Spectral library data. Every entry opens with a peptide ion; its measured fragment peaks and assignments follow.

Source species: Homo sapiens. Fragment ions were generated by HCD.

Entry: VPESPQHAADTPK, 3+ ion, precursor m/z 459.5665
110.072 / 188 imm H
129.103 / 73 y1-H2O
147.114 / 74 y1
169.134 / 78 a2
197.129 / 52 b2
199.108 / 212 int(TP)
226.120 / 67 int(PQ)
226.155 / 81 y2-H2O
227.103 / 225 int(PE)
244.167 / 299 y2
301.187 / 48
314.136 / 167 int(PES)
338.658 / 167
345.214 / 187 y3
370.192 / 108 y7 2+
374.176 / 95
420.540 / 98
420.873 / 135
425.711 / 53 y8-NH3 2+
426.544 / 916 y12 3+
426.878 / 999 y12 3+ M+1
467.208 / 150
482.748 / 256 y9 2+
509.234 / 50
517.258 / 97 y10-H2O 2+
517.747 / 77 y10-NH3 2+
526.264 / 359 y10 2+
531.280 / 130 y5
539.247 / 113 int(PESPQ)
572.776 / 56
581.780 / 182 y11-H2O 2+
590.785 / 142 y11 2+
602.317 / 252 y6
630.306 / 65 y12-H2O 2+
639.312 / 323 y12 2+
639.813 / 350 y12 2+ M+1
721.344 / 50
739.374 / 150 y7
964.490 / 122 y9
1051.518 / 55 y10
Probability correct: 99%

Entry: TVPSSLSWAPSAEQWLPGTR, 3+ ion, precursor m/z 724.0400
120.082 / 122
129.104 / 80
130.066 / 90
136.077 / 83
159.093 / 319 imm W
173.130 / 335 a2
175.121 / 114 y1
185.094 / 74 int(PS)
201.125 / 123 b2
215.626 / 56 y4 2+
217.139 / 113
227.104 / 54
238.121 / 66
245.134 / 102
254.116 / 70
268.167 / 54 int(LPG)
316.172 / 120
340.189 / 66
367.199 / 58 b4-H2O
385.171 / 77
413.218 / 79 y4-NH3
430.244 / 999 y4
513.235 / 103 int(PSAEQ)
543.331 / 280 y5
607.350 / 85
621.323 / 144 y11 2+
640.316 / 61
658.320 / 63
701.367 / 54
711.350 / 86
729.413 / 326 y6
741.363 / 59 y13-NH3 2+
812.399 / 60
857.473 / 172 y7
986.516 / 80 y8
1019.455 / 117
1057.556 / 71 y9
1144.579 / 71 y10
1203.581 / 57
1241.634 / 278 y11
Probability correct: 99%

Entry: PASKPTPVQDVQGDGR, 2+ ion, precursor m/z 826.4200
129.095 / 17
129.102 / 177
132.923 / 13
144.904 / 16
155.178 / 14
169.097 / 86 b2
189.213 / 18
198.124 / 29 int(SK-H2O)
205.080 / 20
216.135 / 368 int(SK)
219.148 / 32
226.414 / 20
232.140 / 184 y2
247.144 / 29
256.129 / 215 b3
260.821 / 29
338.602 / 24
350.117 / 20
366.216 / 27 b4-H2O
384.223 / 219 b4
437.183 / 24
511.176 / 28
564.315 / 25 b6-H2O
582.322 / 45 b6
631.316 / 140 y6
634.814 / 46 y12 2+
698.865 / 51 y13 2+
707.156 / 32
742.377 / 99 y14 2+
746.346 / 41 y7
817.418 / 115 p-H2O 2+
835.427 / 28
874.408 / 29 y8
1065.433 / 30
1070.520 / 295 y10
1208.018 / 28
1268.623 / 999 y12
1420.719 / 53 b14
1421.685 / 31
Probability correct: 99%